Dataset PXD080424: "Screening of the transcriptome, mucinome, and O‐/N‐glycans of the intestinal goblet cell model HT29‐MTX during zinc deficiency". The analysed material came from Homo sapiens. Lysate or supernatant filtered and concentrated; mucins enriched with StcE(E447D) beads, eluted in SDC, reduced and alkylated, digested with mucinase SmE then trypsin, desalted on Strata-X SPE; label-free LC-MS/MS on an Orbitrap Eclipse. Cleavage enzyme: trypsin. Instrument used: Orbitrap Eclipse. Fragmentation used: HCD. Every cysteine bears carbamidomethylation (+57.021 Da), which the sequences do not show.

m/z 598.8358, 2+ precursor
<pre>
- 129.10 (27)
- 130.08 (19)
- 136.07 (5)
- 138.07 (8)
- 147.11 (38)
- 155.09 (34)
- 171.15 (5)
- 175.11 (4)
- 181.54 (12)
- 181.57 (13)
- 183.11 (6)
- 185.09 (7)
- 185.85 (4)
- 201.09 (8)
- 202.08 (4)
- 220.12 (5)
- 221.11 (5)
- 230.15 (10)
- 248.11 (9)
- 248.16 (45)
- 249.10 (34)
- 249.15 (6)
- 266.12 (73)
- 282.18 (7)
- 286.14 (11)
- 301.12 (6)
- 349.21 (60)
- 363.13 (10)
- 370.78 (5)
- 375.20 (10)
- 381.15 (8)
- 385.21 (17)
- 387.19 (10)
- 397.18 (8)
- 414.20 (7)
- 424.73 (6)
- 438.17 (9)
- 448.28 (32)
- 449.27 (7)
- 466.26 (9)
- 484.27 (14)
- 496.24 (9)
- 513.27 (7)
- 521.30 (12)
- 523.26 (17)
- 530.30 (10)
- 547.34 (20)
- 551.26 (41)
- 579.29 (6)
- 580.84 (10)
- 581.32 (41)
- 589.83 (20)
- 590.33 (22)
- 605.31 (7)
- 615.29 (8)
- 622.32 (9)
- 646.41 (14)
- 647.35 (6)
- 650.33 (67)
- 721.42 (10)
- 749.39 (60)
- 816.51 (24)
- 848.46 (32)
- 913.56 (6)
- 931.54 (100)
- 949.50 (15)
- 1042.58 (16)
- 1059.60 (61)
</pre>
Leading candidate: HQDGLVVVTTK
Est. probability: 99%
Alternatives: none
Chemical formula: C52H89N15O17 | Explained intensity: 75% | Source protein: Mucin-5AC (MUC5AC, P98088) | Location: 5485-5495 | Stretches of unproven order: none
Ion assignments:
| m/z | ion |
|---|---|
| 931.54 | y9 |
| 266.12 | b2 |
| 650.33 | b6 |
| 1059.60 | y10 |
| 749.39 | b7 |
| 349.21 | y3 |
| 248.16 | y2 |
| 551.26 | b5 |
| 147.11 | y1 |
| 249.10 | b2-NH3 |
| 448.28 | y4 |
| 848.46 | b8 |
| 129.10 | y1-H2O |
| 816.51 | y8 |
| 590.33 | parent-NH3++ |
| 589.83 | parent-H2O++ |
| 547.34 | y5 |
| 130.08 | y1-NH3 |
| 385.21 | int(DGLV) |
| 523.26 | a5 |
| 1042.58 | y10-NH3 |
| 949.50 | b9 |
| 646.41 | y6 |
| 521.30 | y10-H2O++ |
| 286.14 | int(DGL) |
| 230.15 | y2-H2O |
| 375.20 | b7++ |
| 363.13 | b3-H2O |
| 530.30 | y10++ |
| 248.11 | b2-H2O |
| 438.17 | b4 |
| 381.15 | b3 |
| 424.73 | b8++ |
| 301.12 | int(QDG) |